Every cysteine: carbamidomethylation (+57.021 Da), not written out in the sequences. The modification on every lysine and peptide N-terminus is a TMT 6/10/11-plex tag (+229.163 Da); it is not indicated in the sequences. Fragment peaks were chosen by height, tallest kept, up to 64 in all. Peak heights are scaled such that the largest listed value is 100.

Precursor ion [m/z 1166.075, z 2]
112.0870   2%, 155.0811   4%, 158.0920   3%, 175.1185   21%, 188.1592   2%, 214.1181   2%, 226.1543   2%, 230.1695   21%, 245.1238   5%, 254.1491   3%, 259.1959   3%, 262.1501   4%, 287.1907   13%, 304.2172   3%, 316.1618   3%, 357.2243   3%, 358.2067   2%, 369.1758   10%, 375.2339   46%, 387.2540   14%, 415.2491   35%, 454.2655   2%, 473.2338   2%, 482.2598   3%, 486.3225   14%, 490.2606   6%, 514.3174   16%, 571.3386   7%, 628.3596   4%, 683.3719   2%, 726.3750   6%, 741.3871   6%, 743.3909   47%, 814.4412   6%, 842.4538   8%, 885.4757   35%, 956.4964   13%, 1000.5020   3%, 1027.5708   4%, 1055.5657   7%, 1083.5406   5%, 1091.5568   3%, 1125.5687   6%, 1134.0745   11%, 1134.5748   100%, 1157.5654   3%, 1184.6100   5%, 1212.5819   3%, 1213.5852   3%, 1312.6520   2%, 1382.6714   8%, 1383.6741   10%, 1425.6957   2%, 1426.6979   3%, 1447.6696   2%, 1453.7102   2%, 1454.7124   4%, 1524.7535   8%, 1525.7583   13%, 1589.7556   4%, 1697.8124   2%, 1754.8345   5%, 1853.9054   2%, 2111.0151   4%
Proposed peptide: GQVGGDVNVEM[+15.9949]DAAPGVDLSR, probability 99%
Mods: oxidation on M11
Molecular formula: C93[13C]4H160N27[15N]O36S
Calculated mass: 2330.1375 Da
Explained intensity: 73%
Bond coverage: 17 of 20
Measured neutral mass: 2330.135 Da
Residues the ladder does not order: A14-V17
Peak labels:
ion	m/z
immonium R-NH3	112.0870
internal PG	155.0811
y1-NH3	158.0920
y1	175.1185
internal VN	214.1181
whole tag	230.1695
y2-NH3	245.1238
internal PGV	254.1491
a1	259.1959
y2	262.1501
b1	287.1907
y3-H2O	357.2243
y3-NH3	358.2067
internal PGVD	369.1758
y3	375.2339
a2	387.2540
b2	415.2491
y4-NH3	473.2338
internal PGVDL	482.2598
a3	486.3225
y4	490.2606
b3	514.3174
b4	571.3386
b5	628.3596
b6	743.3909
y8	814.4412
b7	842.4538
y9	885.4757
b8	956.4964
y10	1000.5020
a9	1027.5708
b9	1055.5657
y11-CH4SO	1083.5406
prec-CH4SO++	1134.0745
prec-NH3++	1157.5654
b10	1184.6100
y12-CH4SO	1212.5819
y12-CH4SO iso1	1213.5852
b12-CH4SO	1382.6714
b12-CH4SO iso1	1383.6741
y14-CH4SO	1425.6957
y14-CH4SO iso1	1426.6979
b13-CH4SO	1453.7102
y15-CH4SO	1524.7535
y15-CH4SO iso1	1525.7583

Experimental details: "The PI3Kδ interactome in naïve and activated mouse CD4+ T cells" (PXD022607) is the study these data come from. Organism(s): Mus musculus. Experimental condition: material: CD4+ T cell blasts; extract: streptavidin affinity purification; mixed: p110δ-AviTag vs control pull-down, unstimulated vs TCR-stimulated. The protease here was trypsin. For these measurements the instrument was Q Exactive Plus and fragmentation was done by HCD.